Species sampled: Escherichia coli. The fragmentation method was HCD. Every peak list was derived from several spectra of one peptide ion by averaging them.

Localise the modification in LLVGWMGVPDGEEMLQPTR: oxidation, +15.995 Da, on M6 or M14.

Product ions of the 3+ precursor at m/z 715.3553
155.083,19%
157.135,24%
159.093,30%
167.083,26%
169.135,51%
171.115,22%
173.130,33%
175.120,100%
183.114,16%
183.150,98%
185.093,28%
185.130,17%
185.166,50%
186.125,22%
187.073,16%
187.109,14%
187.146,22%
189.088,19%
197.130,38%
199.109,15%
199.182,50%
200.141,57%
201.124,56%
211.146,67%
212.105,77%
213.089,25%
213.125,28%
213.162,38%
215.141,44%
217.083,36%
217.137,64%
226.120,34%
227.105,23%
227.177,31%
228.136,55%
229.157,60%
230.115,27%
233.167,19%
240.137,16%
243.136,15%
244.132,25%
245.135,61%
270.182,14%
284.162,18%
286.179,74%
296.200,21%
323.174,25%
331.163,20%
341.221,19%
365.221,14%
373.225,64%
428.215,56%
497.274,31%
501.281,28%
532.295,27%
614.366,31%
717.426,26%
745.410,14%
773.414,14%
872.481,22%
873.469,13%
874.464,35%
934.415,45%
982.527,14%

Site assignment: M6 (LLVGWM(ox)GVPDGEEMLQPTR). When tested against y6+ at 745.410, b8+ at 872.481 and y7+ at 874.464, the placement at M6 holds and the placement at M14 does not.

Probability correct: 98%
Annotated peaks:
* 175.120 = y1+
* 373.225 = y3+
* 501.281 = y4+
* 614.366 = y5+
* 745.410 = y6+
* 874.464 = y7+
* 227.177 = b2+
* 773.414 = b7+
* 872.481 = b8+
* 199.182 = a2+
* 159.093 = immonium W